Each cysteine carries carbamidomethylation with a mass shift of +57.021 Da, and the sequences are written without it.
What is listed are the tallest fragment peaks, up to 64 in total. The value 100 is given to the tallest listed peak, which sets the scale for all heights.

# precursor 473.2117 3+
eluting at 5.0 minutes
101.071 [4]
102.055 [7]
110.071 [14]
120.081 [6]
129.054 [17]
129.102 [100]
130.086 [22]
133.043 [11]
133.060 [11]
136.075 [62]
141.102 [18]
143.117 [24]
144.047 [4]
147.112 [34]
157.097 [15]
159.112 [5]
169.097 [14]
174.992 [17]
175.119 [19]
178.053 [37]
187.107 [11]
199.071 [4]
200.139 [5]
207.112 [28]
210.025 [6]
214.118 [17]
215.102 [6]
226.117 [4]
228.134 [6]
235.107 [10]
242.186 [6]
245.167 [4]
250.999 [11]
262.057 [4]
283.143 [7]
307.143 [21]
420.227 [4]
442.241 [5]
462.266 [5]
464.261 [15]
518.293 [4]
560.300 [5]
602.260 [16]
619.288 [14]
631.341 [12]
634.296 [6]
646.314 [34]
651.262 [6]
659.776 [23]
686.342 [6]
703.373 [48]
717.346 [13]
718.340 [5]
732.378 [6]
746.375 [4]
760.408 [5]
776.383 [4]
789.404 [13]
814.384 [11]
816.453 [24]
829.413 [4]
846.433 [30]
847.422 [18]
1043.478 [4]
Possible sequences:
- VDCTQHEQLCK (99%)
PTMs: only the fixed ones; Molecular formula: C56H92N18O21S2; Share of listed intensity explained: 31%; Cleavages seen: 6 of 10; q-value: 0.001; Source protein: Protein disulfide-isomerase 2 (pdi2, Q54EN4); Protein positions: 98-108; Species: Dictyostelium discoideum; Observed mass: 1416.613 Da
Peak annotations: imm. Q at 101.071, imm. E at 102.055, imm. H at 110.071, y1-H2O at 129.102, y1-NH3 at 130.086, imm. C(cam) at 133.043, y1 at 147.112, a2 at 187.107, b2 at 215.102, y2 at 307.143, y3 at 420.227, y9 2+ at 602.260, y10-NH3 2+ at 651.262, y10 2+ at 659.776, y6 at 814.384
Probable co-eluting peptide: VGGTALNDAK/2 at m/z 473.25, with b2 at 157.097, b3 at 214.118, y5 at 560.300, y6 at 631.341, y8 at 789.404, y9 at 846.433

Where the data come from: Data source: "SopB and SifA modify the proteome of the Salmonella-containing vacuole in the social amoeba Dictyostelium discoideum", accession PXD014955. Species in the dataset: Dictyostelium discoideum and Salmonella enterica subsp. enterica serovar Typhimurium str. 14028S. Experimental condition: fraction: gel slice 1. Digest: trypsin. Tandem mass spectra were obtained on Q Exactive by means of HCD fragmentation.